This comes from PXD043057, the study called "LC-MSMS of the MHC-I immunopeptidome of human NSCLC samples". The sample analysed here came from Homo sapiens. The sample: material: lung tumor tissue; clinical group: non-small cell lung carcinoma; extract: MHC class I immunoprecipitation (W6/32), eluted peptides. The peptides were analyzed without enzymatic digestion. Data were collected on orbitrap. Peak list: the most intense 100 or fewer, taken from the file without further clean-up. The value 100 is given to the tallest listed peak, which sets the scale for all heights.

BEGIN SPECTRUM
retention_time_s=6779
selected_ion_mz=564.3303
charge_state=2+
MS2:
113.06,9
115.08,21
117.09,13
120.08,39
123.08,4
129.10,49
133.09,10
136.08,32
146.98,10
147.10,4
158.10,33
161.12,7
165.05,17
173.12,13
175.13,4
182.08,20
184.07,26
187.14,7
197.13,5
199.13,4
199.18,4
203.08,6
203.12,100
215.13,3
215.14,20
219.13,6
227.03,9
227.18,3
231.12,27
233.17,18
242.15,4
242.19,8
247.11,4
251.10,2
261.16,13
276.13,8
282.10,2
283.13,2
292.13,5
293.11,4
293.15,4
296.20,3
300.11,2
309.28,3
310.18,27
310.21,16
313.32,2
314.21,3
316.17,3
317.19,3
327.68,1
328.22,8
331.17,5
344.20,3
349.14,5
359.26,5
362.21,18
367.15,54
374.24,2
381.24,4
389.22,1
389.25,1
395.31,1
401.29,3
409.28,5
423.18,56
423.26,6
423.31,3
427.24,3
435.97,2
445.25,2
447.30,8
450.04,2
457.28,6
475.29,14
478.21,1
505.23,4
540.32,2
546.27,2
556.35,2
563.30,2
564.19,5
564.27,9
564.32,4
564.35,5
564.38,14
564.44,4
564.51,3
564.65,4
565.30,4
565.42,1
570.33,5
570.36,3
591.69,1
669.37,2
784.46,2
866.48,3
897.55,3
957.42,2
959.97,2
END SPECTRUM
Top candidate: MVLTIFIKY
Assignment confidence: 99%
Next best: -
Modifications: none
Formula: C56H90N10O12S
Monoisotopic mass: 1126.6460 Da
Precursor error: +0.0 ppm
Share of listed intensity explained: 36%
Taxon: Homo sapiens
Order not fixed by the main ion series: M1-V2
Fragment assignments:
182.08 → y1
310.18 → y2
423.26 → y3
570.33 → y4
784.46 → y6
897.55 → y7
231.12 → b2
344.20 → b3
445.25 → b4
293.15 → y2-NH3
427.24 → b4-H2O
540.32 → b5-H2O
203.12 → a2
296.20 → int VLT-H2O
310.21 → int LTI-H2O
314.21 → int VLT
328.22 → int LTI
362.21 → int TIF
374.24 → int IFI
389.25 → int FIK
475.29 → int LTIF
120.08 → Imm-F
136.08 → Imm-Y